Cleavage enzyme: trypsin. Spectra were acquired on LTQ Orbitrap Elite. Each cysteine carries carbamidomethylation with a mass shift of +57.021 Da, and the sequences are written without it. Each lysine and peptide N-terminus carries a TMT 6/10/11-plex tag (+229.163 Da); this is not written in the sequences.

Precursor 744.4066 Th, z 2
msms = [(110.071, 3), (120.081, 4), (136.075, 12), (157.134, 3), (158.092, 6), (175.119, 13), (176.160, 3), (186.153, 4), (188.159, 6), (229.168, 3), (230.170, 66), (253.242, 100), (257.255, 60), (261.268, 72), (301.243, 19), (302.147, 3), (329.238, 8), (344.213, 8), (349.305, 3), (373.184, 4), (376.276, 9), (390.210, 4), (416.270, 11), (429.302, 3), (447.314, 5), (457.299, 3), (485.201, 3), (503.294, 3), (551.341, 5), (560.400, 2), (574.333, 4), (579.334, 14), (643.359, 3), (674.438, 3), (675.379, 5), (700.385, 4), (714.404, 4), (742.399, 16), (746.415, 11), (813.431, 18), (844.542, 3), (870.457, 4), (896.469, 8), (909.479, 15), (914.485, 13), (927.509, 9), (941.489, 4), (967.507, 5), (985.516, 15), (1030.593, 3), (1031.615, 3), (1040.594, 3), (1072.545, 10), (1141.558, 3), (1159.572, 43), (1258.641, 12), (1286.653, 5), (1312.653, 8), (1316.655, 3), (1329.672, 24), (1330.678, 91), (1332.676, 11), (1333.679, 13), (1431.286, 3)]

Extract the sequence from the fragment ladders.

Neutral mass 1486.799 Da (precursor m/z 744.4066, 2+).

y series (read from the C-terminus; start 19.018, water plus a proton):
y1 175.119: +156.101 = R
y(n) 390.210: +215.091 = a gap that fits N + T, or Q + S (order open)
y(n) 503.294: +113.084 = L/I
y(n) 574.333: +71.039 = A
y(n) 675.379: +101.046 = T
y(n) 746.415: +71.036 = A
y(n) 909.479: +163.064 = Y
y(n) 1072.545: +163.066 = Y
y(n) 1159.572: +87.027 = S
From the end of the y ladder to the whole peptide (MH+): 328.23 = V with the terminal +229.16

The b series goes from the N-terminus, and its starting value is a proton (1.007):
b1 329.238: +328.231 = V with the terminal +229.16
b2 416.270: +87.032 = S
b3 579.334: +163.064 = Y
b4 742.399: +163.065 = Y
b5 813.431: +71.032 = A
b6 914.485: +101.054 = T
b7 985.516: +71.031 = A

Combined: VSYYATAL<215.091>R. These steps give only the mass of each gap. I and L are not distinguished.

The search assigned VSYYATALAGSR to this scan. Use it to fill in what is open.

Gap 215.091 -> AGS (215.091)
Calculated mass 1486.798 Da; observed 1486.799 Da.

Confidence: 0.99
Ion assignments: 175.119 [y1]; 390.210 [y4]; 503.294 [y5]; 574.333 [y6]; 675.379 [y7]; 746.415 [y8]; 909.479 [y9]; 1072.545 [y10]; 1159.572 [y11]; 329.238 [b1]; 416.270 [b2]; 579.334 [b3]; 742.399 [b4]; 813.431 [b5]; 914.485 [b6]; 985.516 [b7]; 158.092 [y1-NH3]; 302.147 [y3-NH3]; 373.184 [y4-NH3]; 1141.558 [y11-H2O]; 896.469 [b6-H2O]; 967.507 [b7-H2O]; 301.243 [a1]; 551.341 [a3]; 714.404 [a4]; 485.201 [internal SYYA]; 136.075 [Imm-Y]; 230.170 [tag ion]